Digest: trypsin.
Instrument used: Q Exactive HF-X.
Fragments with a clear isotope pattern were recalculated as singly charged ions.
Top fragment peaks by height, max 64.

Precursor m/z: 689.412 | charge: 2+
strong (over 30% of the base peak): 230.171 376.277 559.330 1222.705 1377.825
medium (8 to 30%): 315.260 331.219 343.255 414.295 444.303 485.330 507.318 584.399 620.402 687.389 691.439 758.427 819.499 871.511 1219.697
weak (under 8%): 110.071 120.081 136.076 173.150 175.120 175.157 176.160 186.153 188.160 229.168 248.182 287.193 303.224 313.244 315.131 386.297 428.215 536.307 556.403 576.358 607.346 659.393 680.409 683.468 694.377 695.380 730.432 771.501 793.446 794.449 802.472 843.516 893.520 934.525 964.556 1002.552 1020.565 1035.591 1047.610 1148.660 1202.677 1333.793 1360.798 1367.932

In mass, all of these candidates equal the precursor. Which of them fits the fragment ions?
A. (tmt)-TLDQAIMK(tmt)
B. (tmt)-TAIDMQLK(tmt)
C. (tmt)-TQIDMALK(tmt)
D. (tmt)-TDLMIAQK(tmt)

Option A: (tmt)-TLDQAIMK(tmt). Ion types: b and y; matched: 14 for A, 4 for B, 6 for C and 6 for D.

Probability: 99%
Matched peaks: 230.171 whole tag, 303.224 a1, 315.131 int. DQA, 331.219 b1, 376.277 y1, 428.215 int. LDQA, 444.303 b2, 507.318 y2, 559.330 b3, 620.402 y3, 659.393 a4, 680.409 precursor-H2O²⁺, 687.389 b4, 691.439 y4, 730.432 a5, 758.427 b5, 802.472 y5-NH3, 819.499 y5, 843.516 a6, 871.511 b6, 934.525 y6, 1002.552 b7, 1047.610 y7, 1377.825 precursor